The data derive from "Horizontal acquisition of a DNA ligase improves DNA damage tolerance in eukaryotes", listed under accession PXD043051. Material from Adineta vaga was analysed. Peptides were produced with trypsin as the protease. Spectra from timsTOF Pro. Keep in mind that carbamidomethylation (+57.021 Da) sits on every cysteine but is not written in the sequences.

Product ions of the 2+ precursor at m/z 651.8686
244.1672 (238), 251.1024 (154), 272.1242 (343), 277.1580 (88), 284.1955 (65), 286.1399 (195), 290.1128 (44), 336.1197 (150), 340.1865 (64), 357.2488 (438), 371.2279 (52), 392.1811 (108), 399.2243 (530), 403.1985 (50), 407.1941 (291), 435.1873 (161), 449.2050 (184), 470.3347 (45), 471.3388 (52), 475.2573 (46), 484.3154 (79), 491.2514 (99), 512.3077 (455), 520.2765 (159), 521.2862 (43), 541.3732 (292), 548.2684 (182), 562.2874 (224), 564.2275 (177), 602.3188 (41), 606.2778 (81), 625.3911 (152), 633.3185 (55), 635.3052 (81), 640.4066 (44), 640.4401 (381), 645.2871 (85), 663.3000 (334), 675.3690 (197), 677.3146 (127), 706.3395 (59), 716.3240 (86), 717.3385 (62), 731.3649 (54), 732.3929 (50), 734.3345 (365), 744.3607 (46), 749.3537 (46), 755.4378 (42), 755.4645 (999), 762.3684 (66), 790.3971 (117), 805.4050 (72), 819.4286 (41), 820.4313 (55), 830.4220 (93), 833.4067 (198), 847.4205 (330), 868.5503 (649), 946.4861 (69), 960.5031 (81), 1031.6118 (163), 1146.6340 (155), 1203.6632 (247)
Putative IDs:
1. VGDYLDVAIIPK: 99%
Formula: C61H99N13O18; Calculated mass: 1301.7231 Da; Matched intensity: 65%; Backbone bonds with an ion: 10 of 11; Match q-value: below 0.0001; Neutral mass: 1301.723 Da
Marked peaks: 244.1672: y2 +PK | 357.2488: y3 +I | 470.3347: y4 +I | 541.3732: y5 +A | 640.4401: y6 +V | 755.4645: y7 +D | 868.5503: y8 +L | 1031.6118: y9 +Y | 1146.6340: y10 +D | 1203.6632: y11 +G | 272.1242: b3 +VGD | 435.1873: b4 +Y | 548.2684: b5 +L | 663.3000: b6 +D | 762.3684: b7 +V | 833.4067: b8 +A | 946.4861: b9 +I | 645.2871: b6-H2O | 744.3607: b7-H2O | 407.1941: a4 | 520.2765: a5 | 635.3052: a6 | 805.4050: a8 | 284.1955: VAI internal | 286.1399: DVA internal | 336.1197: GDY internal | 392.1811: DYL internal | 399.2243: LDVA internal | 449.2050: GDYL internal | 491.2514: YLDV internal